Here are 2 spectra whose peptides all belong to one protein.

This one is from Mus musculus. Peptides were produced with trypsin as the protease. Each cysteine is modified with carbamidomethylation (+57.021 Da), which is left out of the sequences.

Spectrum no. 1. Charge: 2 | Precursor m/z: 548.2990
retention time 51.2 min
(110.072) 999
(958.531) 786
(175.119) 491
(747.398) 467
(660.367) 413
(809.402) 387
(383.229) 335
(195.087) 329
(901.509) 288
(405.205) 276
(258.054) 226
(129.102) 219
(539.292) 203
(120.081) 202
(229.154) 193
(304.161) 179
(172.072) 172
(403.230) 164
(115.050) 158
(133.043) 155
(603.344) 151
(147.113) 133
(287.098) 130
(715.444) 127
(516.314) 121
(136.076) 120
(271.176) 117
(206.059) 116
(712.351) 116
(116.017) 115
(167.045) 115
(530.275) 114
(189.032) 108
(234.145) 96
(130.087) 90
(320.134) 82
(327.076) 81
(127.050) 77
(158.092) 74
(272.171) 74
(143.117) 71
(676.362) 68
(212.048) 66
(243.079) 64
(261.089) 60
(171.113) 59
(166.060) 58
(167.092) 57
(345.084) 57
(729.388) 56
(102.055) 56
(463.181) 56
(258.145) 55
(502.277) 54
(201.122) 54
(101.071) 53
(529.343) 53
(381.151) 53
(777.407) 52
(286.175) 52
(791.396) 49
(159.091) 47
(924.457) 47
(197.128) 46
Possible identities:
1. HGGESVAAVLR (0.99)
Fragment assignments: 175.119 is y1 | 529.343 is y5 | 715.444 is y7 | 901.509 is y9 | 958.531 is y10 | 195.087 is b2 | 381.151 is b4 | 158.092 is y1-NH3 | 271.176 is y2-NH3 | 167.092 is a2 | 539.292 is p-H2O 2+ | 258.145 is int(SVA) | 102.055 is Imm-E | 110.072 is Imm-H
Another precursor seems to contribute: GGGDPYSDLSK [z=2] - 115.050 is b2 | 147.113 is y1 | 172.072 is b3 | 234.145 is y2 | 287.098 is b4 | 712.351 is y6 | 809.402 is y7

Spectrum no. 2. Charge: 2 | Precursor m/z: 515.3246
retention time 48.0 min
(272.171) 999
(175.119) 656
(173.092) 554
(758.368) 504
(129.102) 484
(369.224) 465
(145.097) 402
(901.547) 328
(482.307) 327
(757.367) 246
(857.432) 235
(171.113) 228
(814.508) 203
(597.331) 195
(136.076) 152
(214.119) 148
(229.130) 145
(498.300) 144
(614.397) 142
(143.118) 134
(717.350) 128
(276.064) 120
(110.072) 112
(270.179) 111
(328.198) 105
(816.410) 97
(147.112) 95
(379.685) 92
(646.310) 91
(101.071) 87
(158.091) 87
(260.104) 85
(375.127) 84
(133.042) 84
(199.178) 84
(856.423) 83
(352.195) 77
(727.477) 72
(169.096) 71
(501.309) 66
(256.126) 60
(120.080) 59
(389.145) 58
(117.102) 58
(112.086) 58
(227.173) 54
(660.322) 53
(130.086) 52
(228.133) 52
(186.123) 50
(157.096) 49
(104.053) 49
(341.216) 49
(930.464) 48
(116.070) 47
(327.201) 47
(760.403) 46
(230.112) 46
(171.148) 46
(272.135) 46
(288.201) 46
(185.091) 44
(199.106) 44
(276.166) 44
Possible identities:
1. KSSIIIVNR (0.99)
Fragment assignments: 175.119 is y1 | 501.309 is y4 | 614.397 is y5 | 727.477 is y6 | 814.508 is y7 | 901.547 is y8 | 158.091 is y1-NH3 | 272.135 is y2-NH3 | 199.106 is b2-NH3 | 112.086 is Imm-R-NH3

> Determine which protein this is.
2-hydroxyacyl-CoA lyase 2 (Ilvbl, Q8BU33).

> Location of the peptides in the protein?
HGGESVAAVLR (53-63), KSSIIIVNR (367-375).

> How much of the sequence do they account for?
Coverage by residue: 20 of 632 (3%).